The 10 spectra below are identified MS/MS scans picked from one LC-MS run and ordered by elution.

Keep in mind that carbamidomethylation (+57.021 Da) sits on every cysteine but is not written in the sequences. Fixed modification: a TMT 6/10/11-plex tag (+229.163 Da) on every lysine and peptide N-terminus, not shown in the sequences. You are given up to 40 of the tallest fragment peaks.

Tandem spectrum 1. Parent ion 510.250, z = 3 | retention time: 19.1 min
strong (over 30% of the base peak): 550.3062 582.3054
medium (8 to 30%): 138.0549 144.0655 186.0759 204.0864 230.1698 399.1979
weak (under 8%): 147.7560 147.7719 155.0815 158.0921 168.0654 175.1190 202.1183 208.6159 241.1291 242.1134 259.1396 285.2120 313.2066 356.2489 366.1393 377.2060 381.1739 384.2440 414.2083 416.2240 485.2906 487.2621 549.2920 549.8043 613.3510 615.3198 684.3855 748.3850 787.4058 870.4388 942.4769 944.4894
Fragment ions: 138.0549: ox HexNAc fragment, 144.0655: ox HexNAc fragment, 155.0815: int PG, 158.0921: y1-NH3, 168.0654: ox HexNAc-2H2O, 175.1190: y1, 186.0759: ox HexNAc-H2O, 204.0864: ox HexNAc, 208.6159: y4++, 230.1698: tag ion, 242.1134: int PGS, 366.1393: ox HexHexNAc, 377.2060: b1, 384.2440: b2-CH4SO, 399.1979: y4-NH3, 416.2240: y4, 485.2906: b3-CH4SO, 487.2621: y5, 549.2920: b3, 582.3054: Y0++, 613.3510: b4-CH4SO, 615.3198: y6, 684.3855: b5-CH4SO, 748.3850: b5, 787.4058: y8
ID: M[+15.9949]ATQAPGSR with O-linked sugar of composition HexNAc1Hex1 (+365.132 Da); the site is not settled
Reliability: 90%

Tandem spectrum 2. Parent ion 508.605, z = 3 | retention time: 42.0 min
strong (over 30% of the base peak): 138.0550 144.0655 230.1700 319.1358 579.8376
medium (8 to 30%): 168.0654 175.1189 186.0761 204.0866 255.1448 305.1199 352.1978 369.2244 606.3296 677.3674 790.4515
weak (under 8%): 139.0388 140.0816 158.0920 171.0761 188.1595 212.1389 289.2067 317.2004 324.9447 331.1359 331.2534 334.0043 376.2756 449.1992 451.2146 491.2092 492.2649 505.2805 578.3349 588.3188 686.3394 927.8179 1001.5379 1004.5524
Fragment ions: 138.0550: ox HexNAc fragment, 144.0655: ox HexNAc fragment, 158.0920: y1-NH3, 168.0654: ox HexNAc-2H2O, 175.1189: y1, 186.0761: ox HexNAc-H2O, 204.0866: ox HexNAc, 230.1700: tag ion, 255.1448: y2-NH3, 289.2067: a1, 317.2004: b1, 352.1978: y3-NH3, 369.2244: y3, 505.2805: b3, 578.3349: a4, 579.8376: Y0++, 588.3188: b4-H2O, 606.3296: b4, 677.3674: b5, 790.4515: b6
ID: STSTALPPR with O-linked sugar of composition HexNAc1Hex1 (+365.132 Da) (unlocalised)
Reliability: 90%

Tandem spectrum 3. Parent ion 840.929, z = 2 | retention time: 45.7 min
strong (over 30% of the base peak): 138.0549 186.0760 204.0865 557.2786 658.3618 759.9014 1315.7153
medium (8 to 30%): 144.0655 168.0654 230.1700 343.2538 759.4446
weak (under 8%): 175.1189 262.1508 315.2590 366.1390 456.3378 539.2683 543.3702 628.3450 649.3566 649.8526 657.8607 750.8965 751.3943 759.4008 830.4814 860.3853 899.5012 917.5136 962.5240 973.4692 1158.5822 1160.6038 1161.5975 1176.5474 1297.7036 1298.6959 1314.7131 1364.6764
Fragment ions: 138.0549: ox HexNAc fragment, 144.0655: ox HexNAc fragment, 168.0654: ox HexNAc-2H2O, 175.1189: y1, 186.0760: ox HexNAc-H2O, 204.0865: ox HexNAc, 230.1700: tag ion, 262.1508: y2, 315.2590: a1, 343.2538: b1, 366.1390: ox HexHexNAc, 456.3378: b2, 539.2683: y5-H2O, 543.3702: b3, 557.2786: y5, 658.3618: Y0++, 759.4446: b5, 759.9014: Y1++, 830.4814: b6, 860.3853: y8, 899.5012: b7-H2O, 917.5136: b7, 973.4692: y9, 1315.7153: Y0
ID: LLSTDASHSR plus O-linked sugar of composition HexNAc1Hex1 (+365.132 Da), site not determined
Reliability: 90%

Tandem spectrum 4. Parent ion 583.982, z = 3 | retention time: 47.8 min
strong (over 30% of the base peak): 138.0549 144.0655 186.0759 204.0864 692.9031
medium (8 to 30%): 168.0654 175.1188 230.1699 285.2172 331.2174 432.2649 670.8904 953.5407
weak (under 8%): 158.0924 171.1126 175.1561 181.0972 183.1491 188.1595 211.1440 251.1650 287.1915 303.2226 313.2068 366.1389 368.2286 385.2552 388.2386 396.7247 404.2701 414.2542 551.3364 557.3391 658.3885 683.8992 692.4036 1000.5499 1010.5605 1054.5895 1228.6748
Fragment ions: 138.0549: ox HexNAc fragment, 144.0655: ox HexNAc fragment, 158.0924: y1-NH3, 168.0654: ox HexNAc-2H2O, 175.1188: y1, 183.1491: int PI-CO, 186.0759: ox HexNAc-H2O, 204.0864: ox HexNAc, 211.1440: int PI, 230.1699: tag ion, 303.2226: a1, 331.2174: b1, 366.1389: ox HexHexNAc, 368.2286: y3-NH3, 385.2552: y3, 404.2701: a2, 414.2542: b2-H2O, 432.2649: b2, 557.3391: y5, 658.3885: y6, 692.9031: Y0++, 953.5407: y9, 1000.5499: b8, 1054.5895: y10
ID: TTPPTTATPIR with O-linked sugar of composition HexNAc1Hex1 (+365.132 Da) (unlocalised)
Reliability: 90%

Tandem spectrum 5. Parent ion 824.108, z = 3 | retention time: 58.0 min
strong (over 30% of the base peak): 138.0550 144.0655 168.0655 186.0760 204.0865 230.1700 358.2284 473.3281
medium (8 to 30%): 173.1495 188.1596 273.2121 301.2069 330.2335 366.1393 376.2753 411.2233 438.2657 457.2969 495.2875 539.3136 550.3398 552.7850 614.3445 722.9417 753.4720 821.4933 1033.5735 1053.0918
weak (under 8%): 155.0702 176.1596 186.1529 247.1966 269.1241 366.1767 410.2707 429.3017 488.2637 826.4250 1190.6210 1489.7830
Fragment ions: 138.0550: ox HexNAc fragment, 144.0655: ox HexNAc fragment, 168.0655: ox HexNAc-2H2O, 186.0760: ox HexNAc-H2O, 204.0865: ox HexNAc, 230.1700: tag ion, 269.1241: int PGN, 273.2121: a1, 301.2069: b1, 366.1393: ox HexHexNAc, 366.1767: int PPGN, 376.2753: y1, 410.2707: a2, 438.2657: b2, 473.3281: y2, 488.2637: b8++, 539.3136: b3, 552.7850: b9++, 1053.0918: Y0++
ID: AHTPPGNAEVTTNIPK with O-linked sugar of composition HexNAc1Hex1 (+365.132 Da); the site is not settled
Reliability: 90%

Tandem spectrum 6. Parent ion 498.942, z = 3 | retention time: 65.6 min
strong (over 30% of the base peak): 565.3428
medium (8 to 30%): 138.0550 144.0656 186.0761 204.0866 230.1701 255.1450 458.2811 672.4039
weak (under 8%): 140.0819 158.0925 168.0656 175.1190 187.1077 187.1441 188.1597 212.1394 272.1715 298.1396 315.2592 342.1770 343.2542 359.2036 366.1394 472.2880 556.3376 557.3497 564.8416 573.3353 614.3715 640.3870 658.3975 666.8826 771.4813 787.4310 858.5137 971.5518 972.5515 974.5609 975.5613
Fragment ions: 138.0550: ox HexNAc fragment, 144.0656: ox HexNAc fragment, 158.0925: y1-NH3, 168.0656: ox HexNAc-2H2O, 175.1190: y1, 186.0761: ox HexNAc-H2O, 204.0866: ox HexNAc, 230.1701: tag ion, 255.1450: y2-NH3, 272.1715: y2, 315.2592: a1, 342.1770: y3-NH3, 343.2542: b1, 359.2036: y3, 366.1394: ox HexHexNAc, 458.2811: b2, 472.2880: y4, 557.3497: b3, 565.3428: Y0++, 573.3353: y5, 640.3870: b4-H2O, 658.3975: b4, 666.8826: Y1++, 672.4039: y6, 771.4813: b5, 787.4310: y7, 858.5137: b6
ID: IDVTLSPR + O-linked sugar of composition HexNAc1Hex1 (+365.132 Da) (site open)
Reliability: 90%

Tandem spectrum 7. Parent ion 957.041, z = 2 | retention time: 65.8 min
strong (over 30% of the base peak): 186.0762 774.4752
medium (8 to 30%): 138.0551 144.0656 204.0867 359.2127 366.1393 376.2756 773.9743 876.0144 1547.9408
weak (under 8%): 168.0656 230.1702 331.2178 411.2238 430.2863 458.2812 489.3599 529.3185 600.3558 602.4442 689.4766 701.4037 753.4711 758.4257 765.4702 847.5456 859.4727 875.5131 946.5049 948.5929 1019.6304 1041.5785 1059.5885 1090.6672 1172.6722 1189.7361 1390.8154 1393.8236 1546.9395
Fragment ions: 138.0551: ox HexNAc fragment, 144.0656: ox HexNAc fragment, 168.0656: ox HexNAc-2H2O, 186.0762: ox HexNAc-H2O, 204.0867: ox HexNAc, 230.1702: tag ion, 331.2178: a1, 359.2127: b1, 366.1393: ox HexHexNAc, 376.2756: y1, 430.2863: a2, 458.2812: b2, 489.3599: y2, 529.3185: b3, 600.3558: b4, 602.4442: y3, 689.4766: y4, 701.4037: b5, 758.4257: b6, 774.4752: Y0++, 847.5456: y6, 859.4727: b7, 876.0144: Y1++, 946.5049: b8, 948.5929: y7, 1019.6304: y8, 1041.5785: b9-H2O, 1059.5885: b9, 1090.6672: y9, 1172.6722: b10, 1189.7361: y10, 1547.9408: Y0
ID: EVAATGTSILK with O-linked sugar of composition HexNAc1Hex1 (+365.132 Da); the site is not settled
Reliability: 90%

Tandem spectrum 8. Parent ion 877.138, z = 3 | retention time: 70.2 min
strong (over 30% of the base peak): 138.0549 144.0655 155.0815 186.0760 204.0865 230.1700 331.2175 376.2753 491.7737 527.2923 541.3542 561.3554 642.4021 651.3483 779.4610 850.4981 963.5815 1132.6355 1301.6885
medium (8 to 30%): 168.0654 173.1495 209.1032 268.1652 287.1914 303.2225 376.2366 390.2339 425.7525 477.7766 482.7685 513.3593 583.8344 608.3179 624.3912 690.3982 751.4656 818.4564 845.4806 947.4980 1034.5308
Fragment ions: 138.0549: ox HexNAc fragment, 144.0655: ox HexNAc fragment, 155.0815: int PG, 168.0654: ox HexNAc-2H2O, 186.0760: ox HexNAc-H2O, 204.0865: ox HexNAc, 209.1032: int HA, 230.1700: tag ion, 268.1652: int LPG, 303.2225: a1, 331.2175: b1, 376.2753: y1, 390.2339: b5++, 425.7525: b6++, 513.3593: a3, 541.3542: b3, 561.3554: y3, 624.3912: b4-H2O, 642.4021: b4, 651.3483: y10++, 690.3982: y4, 751.4656: a5, 779.4610: b5, 818.4564: y5, 850.4981: b6, 947.4980: y6, 963.5815: b7, 1034.5308: y7, 1132.6355: Y0++, 1301.6885: y10
ID: TPLTHALPGLSEQEGQK plus O-linked sugar of composition HexNAc1Hex1 (+365.132 Da), site not determined
Reliability: 90%

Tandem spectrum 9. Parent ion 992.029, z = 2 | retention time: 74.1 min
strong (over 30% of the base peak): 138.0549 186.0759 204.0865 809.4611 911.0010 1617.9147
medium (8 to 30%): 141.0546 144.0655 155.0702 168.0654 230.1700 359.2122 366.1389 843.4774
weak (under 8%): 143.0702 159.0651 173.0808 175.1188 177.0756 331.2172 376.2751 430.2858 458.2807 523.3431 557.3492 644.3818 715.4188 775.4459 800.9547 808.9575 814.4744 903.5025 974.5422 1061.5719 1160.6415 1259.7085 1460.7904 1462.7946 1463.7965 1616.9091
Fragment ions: 138.0549: ox HexNAc fragment, 144.0655: ox HexNAc fragment, 168.0654: ox HexNAc-2H2O, 175.1188: y1, 186.0759: ox HexNAc-H2O, 204.0865: ox HexNAc, 230.1700: tag ion, 331.2172: a1, 359.2122: b1, 366.1389: ox HexHexNAc, 430.2858: a2, 458.2807: b2, 557.3492: b3, 644.3818: b4, 715.4188: b5, 775.4459: y7, 809.4611: Y0++, 843.4774: b6, 903.5025: y8, 911.0010: Y1++, 974.5422: y9, 1061.5719: y10, 1160.6415: y11, 1617.9147: Y0
ID: EVVSAQPATFLAR + O-linked sugar of composition HexNAc1Hex1 (+365.132 Da) (site open)
Reliability: 90%

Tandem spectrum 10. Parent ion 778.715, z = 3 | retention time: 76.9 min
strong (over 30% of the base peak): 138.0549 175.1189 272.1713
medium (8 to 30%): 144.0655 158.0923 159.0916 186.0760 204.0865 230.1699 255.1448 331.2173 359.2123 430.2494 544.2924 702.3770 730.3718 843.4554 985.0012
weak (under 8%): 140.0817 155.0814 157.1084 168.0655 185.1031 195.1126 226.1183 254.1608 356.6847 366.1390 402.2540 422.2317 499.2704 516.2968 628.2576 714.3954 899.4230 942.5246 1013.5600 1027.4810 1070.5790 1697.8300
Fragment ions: 138.0549: ox HexNAc fragment, 144.0655: ox HexNAc fragment, 155.0814: int GP, 157.1084: y1-H2O, 158.0923: y1-NH3, 159.0916: W immonium, 168.0655: ox HexNAc-2H2O, 175.1189: y1, 186.0760: ox HexNAc-H2O, 204.0865: ox HexNAc, 226.1183: int AGP, 230.1699: tag ion, 254.1608: y2-H2O, 255.1448: y2-NH3, 272.1713: y2, 331.2173: a1, 359.2123: b1, 366.1390: ox HexHexNAc, 402.2540: a2, 430.2494: b2, 516.2968: a3, 544.2924: b3, 702.3770: a4, 730.3718: b4, 843.4554: b5, 899.4230: y9, 942.5246: b6, 985.0012: Y0++, 1013.5600: b7, 1027.4810: y11, 1070.5790: b8, 1697.8300: b15
ID: EANWLVAGPGAET[+365.1322]GDPR
Reliability: 90%
PTMs: O-linked sugar of composition HexNAc1Hex1 on T13; Molecular formula: C97[13C]4H157N24[15N]O38; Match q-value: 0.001; Order not fixed by the main ion series: P9-D15

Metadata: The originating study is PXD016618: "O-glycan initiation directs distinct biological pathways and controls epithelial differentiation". Organism(s): Homo sapiens. Reduction, alkylation, tryptic digestion, neuraminidase desialylation, TMT10plex labelling of wild type and GALNT1/2/3 knockout clones, Jacalin lectin weak affinity enrichment, high pH fractionation; nanoLC on Orbitrap Fusion with HCD/ETD fragmentation. The sample: run type: fraction series; strain: HaCaT; material: keratinocyte cell line; extract: Jacalin lectin enriched desialylated O-glycopeptides; method: TMT10plex, Orbitrap Fusion, HCD/ETD; mixed conditions: wild type, GALNT1 knockout, GALNT2 knockout, GALNT3 knockout (three clones each); fraction: high pH fraction 4. Proteolysis: trypsin.